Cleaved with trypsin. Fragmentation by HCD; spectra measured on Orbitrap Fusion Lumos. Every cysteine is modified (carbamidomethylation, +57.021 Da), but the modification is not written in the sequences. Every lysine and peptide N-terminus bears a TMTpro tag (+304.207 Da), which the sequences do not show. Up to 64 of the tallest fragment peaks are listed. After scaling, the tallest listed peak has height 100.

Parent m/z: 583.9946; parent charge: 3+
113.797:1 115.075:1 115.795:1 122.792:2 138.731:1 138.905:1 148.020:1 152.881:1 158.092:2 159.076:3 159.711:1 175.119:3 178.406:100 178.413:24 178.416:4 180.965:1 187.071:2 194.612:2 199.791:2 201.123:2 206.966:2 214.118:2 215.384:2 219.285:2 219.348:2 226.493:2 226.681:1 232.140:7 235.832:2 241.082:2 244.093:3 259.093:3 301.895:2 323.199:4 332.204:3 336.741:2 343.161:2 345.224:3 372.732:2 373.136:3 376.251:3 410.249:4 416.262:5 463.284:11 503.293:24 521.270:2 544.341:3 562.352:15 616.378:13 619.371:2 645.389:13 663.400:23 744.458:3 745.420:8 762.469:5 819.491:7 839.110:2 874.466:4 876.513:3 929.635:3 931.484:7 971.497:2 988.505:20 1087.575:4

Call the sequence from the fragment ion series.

The precursor's neutral mass is 1748.962 Da, given m/z 583.9946 and charge 3+.

The y series goes from the C-terminus, and its starting value is water plus a proton (19.018):
y1 175.119: +156.101 = R
y2 232.140: +57.021 = G
y3 345.224: +113.084 = L/I
y4 416.262: +71.038 = A
y5 503.293: +87.031 = S
y6 616.378: +113.085 = L/I
y7 745.420: +129.042 = a gap consistent with E
y8 874.466: +129.046 = E
y9 931.484: +57.018 = G
y10 988.505: +57.021 = G
y11 1087.575: +99.070 = V
Interval from the last y ion to the full peptide (MH+): 662.39 = a gap of unknown composition

b ladder from the N-terminus, baseline proton = 1.007:
b1 376.251: +375.244 = A with the terminal +304.21
b2 463.284: +87.033 = S
b3 562.352: +99.068 = V
b4 663.400: +101.048 = T
b5 762.469: +99.069 = V
b6 819.491: +57.022 = G
b7 876.513: +57.022 = G

That gives ASVTVGGE<gap 129.042>LSALGR; these steps do not settle the rest. L stands for leucine or isoleucine, which have the same mass.

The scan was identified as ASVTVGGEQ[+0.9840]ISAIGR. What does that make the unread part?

Gap 129.042 -> Q[+0.9840] (129.043)
The peptide's calculated mass is 1748.959 Da.

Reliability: 0.99
Fragment annotation: [(158.092, "y1-NH3"), (159.076, "internal-SA"), (175.119, "y1"), (187.071, "internal-GE"), (201.123, "internal-VT"), (214.118, "internal-VGG"), (232.140, "y2"), (241.082, "internal-EQ[+0.9840]-H2O"), (244.093, "internal-GGE"), (259.093, "internal-EQ[+0.9840]"), (343.161, "internal-VGGE"), (345.224, "y3"), (373.136, "internal-GGEQ[+0.9840]"), (376.251, "b1"), (416.262, "y4"), (463.284, "b2"), (503.293, "y5"), (544.341, "b3-H2O"), (562.352, "b3"), (616.378, "y6"), (645.389, "b4-H2O"), (663.400, "b4"), (744.458, "b5-H2O"), (745.420, "y7"), (762.469, "b5"), (819.491, "b6"), (874.466, "y8"), (876.513, "b7"), (931.484, "y9"), (988.505, "y10"), (1087.575, "y11")]